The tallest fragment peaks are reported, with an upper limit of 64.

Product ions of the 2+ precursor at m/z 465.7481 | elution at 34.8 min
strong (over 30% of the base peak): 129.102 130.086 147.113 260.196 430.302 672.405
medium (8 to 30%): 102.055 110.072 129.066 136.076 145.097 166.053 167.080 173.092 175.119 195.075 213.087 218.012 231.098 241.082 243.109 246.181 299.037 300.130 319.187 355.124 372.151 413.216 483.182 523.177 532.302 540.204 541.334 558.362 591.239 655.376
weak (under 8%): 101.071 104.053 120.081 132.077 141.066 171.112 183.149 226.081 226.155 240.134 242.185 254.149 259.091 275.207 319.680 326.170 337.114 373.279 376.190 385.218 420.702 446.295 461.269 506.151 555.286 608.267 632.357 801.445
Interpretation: EENQGIIK
Match confidence: almost certain
Chemical formula: C39H67N11O15; Backbone bonds with an ion: 7 of 7; From protein: Solute carrier organic anion transporter family member 1A6 (Slco1a6, Q99J94); Position in protein: 296-303; Species: Mus musculus; Measured neutral mass: 929.482 Da; Stretches of unproven order: none
Fragment annotation: 101.071 [immonium Q], 102.055 [a1], 129.102 [y1-H2O], 130.086 [y1-NH3], 147.113 [y1], 171.112 [GI internal], 231.098 [a2], 241.082 [b2-H2O], 242.185 [y2-H2O], 243.109 [NQ internal], 259.091 [b2], 260.196 [y2], 300.130 [NQG internal], 355.124 [b3-H2O], 372.151 [ENQ internal], 373.279 [y3], 413.216 [NQGI internal], 430.302 [y4], 483.182 [b4-H2O], 540.204 [b5-H2O], 541.334 [y5-NH3], 558.362 [y5], 655.376 [y6-NH3], 672.405 [y6], 801.445 [y7]

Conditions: The biological material was derived from Mus musculus. The sample: genotype: wild type; material: kidney; extract: integral membrane fraction (carbonate-extracted); time: adult. Digestion enzyme: trypsin.